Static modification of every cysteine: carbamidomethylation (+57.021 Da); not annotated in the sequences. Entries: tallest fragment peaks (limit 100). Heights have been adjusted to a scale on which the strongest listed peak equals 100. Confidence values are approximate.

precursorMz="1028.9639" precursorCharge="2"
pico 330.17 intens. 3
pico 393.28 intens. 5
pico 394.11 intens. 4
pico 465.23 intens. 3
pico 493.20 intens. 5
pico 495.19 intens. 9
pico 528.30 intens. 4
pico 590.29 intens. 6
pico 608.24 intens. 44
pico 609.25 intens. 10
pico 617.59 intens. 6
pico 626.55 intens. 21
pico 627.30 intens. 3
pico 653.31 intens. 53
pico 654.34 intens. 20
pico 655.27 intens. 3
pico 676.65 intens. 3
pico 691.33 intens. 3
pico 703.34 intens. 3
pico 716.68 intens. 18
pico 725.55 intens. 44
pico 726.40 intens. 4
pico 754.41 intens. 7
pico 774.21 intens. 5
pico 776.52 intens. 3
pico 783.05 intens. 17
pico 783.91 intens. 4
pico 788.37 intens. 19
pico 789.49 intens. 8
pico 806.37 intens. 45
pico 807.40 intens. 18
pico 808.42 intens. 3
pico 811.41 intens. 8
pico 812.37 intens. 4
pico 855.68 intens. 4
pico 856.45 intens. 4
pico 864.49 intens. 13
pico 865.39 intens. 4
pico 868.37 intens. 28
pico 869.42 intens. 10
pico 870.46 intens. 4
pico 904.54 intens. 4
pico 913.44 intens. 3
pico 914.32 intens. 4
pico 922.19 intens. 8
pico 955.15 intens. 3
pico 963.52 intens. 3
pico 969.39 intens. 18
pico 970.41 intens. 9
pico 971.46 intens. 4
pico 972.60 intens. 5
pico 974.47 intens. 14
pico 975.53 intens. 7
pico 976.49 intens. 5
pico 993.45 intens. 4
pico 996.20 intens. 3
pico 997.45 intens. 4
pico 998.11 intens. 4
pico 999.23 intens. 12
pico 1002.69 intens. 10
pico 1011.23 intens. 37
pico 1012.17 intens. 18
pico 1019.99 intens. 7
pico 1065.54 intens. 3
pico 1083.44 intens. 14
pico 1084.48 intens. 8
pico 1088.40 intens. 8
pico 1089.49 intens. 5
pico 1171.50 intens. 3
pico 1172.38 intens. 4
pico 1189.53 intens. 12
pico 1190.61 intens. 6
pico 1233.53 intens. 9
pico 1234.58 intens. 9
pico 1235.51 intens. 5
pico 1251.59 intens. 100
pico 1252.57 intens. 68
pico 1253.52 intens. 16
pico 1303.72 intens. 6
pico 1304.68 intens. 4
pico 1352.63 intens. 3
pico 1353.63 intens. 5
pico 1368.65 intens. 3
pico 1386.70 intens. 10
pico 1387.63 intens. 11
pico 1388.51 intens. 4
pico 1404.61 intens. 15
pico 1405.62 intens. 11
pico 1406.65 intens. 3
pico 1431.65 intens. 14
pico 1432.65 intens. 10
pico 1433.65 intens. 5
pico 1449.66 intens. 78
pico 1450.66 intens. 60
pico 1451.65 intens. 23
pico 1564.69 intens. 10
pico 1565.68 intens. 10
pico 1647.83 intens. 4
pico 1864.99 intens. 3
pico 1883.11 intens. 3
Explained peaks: 393.28 -> y3 +SMR; 653.31 -> y5 +PY; 754.41 -> y6 +T; 811.41 -> y7 +G; 868.37 -> y8 +G; 969.39 -> y9 +T; 1083.44 -> y10 +N; 1251.59 -> y12 +PA; 626.55 -> y12^2+; 1352.63 -> y13 +T; 1449.66 -> y14 +P; 725.55 -> y14^2+; 1564.69 -> y15 +D; 783.05 -> y15^2+; 864.49 -> y16^2+ +Y; 972.60 -> y18^2+ +TD; 330.17 -> b3 +ITD; 493.20 -> b4 +Y; 608.24 -> b5 +D; 806.37 -> b7 +PT; 974.47 -> b9 +PA; 1088.40 -> b10 +N; 1189.53 -> b11 +T; 1404.61 -> b14 +GGT; 1065.54 -> y10-18; 1233.53 -> y12-18; 1234.58 -> y12-17; 1431.65 -> y14-18; 590.29 -> b5-18; 788.37 -> b7-18; 1171.50 -> b11-18; 1386.70 -> b14-18; 1387.63 -> b14-17; 1647.83 -> b16-17; 465.23 -> a4; 1019.99 -> p-18^2+; 609.25 -> b5 isotope; 654.34 -> y5 isotope; 789.49 -> b7-18 isotope; 807.40 -> b7 isotope; 812.37 -> y7 isotope; 869.42 -> y8 isotope; 970.41 -> y9 isotope; 975.53 -> b9 isotope; 1084.48 -> y10 isotope; 1089.49 -> b10 isotope; 1190.61 -> b11 isotope; 1235.51 -> y12-17 isotope; 1252.57 -> y12 isotope; 1388.51 -> b14-17 isotope; 1405.62 -> b14 isotope; 1450.66 -> y14 isotope; 1565.68 -> y15 isotope
Possible peptides:
- ITDYDPTPANTGGTPYSMR, almost certain
Chemical formula: C88H133N23O32S
Backbone bonds with an ion: 13 of 18
Residues the ladder does not order: T2-D3, P8-A9, P15-Y16, S17-R19

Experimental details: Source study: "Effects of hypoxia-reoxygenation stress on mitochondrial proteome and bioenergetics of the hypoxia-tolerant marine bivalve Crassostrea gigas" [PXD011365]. Sample species: Magallana gigas. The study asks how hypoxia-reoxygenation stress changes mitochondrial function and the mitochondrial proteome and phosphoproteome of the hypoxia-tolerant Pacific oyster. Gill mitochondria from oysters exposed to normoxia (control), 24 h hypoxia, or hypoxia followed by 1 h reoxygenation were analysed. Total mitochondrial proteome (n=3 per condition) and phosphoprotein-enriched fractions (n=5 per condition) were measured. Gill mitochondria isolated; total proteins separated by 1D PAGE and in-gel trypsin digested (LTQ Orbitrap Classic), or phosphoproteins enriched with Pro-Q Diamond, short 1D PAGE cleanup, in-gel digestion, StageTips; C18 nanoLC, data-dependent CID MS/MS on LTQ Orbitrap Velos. Conditions of this sample: material: gill mitochondria; extract: phosphoprotein-enriched mitochondrial proteins. Proteins were subjected to digestion with trypsin. Expect fragment mass errors of up to 0.5 m/z.